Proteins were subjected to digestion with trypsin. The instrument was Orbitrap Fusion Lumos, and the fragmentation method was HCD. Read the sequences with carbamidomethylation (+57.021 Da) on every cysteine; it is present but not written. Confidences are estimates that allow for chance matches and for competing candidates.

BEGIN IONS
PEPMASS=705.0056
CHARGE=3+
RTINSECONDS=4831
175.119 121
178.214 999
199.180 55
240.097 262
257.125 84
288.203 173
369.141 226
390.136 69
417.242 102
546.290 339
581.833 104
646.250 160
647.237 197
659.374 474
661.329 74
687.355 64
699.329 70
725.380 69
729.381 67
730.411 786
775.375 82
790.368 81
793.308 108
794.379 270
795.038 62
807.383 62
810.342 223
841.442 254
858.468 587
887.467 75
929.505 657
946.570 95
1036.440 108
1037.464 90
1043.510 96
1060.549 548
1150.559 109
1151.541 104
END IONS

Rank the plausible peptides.
1. QQEYDFK[GG]MAQALEELR	99%

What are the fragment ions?
175.119 y1; 240.097 b2-NH3; 257.125 b2; 288.203 y2; 369.141 b3-NH3; 417.242 y3; 546.290 y4; 646.250 b5-H2O; 647.237 b5-NH3; 659.374 y5; 699.329 precursor-NH3³⁺; 725.380 y11²⁺; 730.411 y6; 841.442 y7-NH3; 858.468 y7; 929.505 y8; 1036.440 b7-NH3; 1060.549 y9